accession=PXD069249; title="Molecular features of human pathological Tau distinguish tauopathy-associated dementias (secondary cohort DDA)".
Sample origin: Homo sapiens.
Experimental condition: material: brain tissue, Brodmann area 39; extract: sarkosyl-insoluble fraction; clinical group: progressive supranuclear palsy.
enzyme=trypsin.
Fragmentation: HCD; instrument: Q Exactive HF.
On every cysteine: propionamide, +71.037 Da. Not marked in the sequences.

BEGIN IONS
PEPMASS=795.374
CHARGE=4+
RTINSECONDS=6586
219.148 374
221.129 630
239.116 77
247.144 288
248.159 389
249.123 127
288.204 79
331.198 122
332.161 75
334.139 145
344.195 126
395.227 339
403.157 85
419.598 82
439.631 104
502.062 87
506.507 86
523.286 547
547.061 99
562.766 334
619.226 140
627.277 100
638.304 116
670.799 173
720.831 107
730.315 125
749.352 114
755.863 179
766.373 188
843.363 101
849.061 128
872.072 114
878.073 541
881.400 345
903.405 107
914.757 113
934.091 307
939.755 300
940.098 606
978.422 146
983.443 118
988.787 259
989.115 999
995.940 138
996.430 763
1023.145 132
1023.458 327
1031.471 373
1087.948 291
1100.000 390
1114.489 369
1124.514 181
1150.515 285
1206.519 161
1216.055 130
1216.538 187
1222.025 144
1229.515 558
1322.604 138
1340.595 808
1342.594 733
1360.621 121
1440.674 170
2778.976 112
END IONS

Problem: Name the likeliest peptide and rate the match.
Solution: LTFGESLMTHAMTFTAVSEKDDQDGAFTK (confident)

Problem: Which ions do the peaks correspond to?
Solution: 221.129 = internal TF-CO, 248.159 = y2, 249.123 = internal TF, 332.161 = internal SLM, 334.139 = internal FGE, 344.195 = b3-H2O, 395.227 = y3, 523.286 = y5, 562.766 = y10(2+), 627.277 = y11(2+), 638.304 = y6, 670.799 = y12(2+), 749.352 = y7-NH3, 755.863 = y14(2+), 766.373 = y7, 881.400 = y8, 939.755 = y26(3+), 978.422 = y9-H2O, 988.787 = y27(3+), 995.940 = y18(2+), 996.430 = y9, 1031.471 = y19(2+), 1100.000 = y20(2+), 1124.514 = y10, 1150.515 = y21(2+), 1216.055 = y22(2+), 1322.604 = y12-H2O, 1340.595 = y12

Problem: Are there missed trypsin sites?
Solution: Missed after K20; count 1.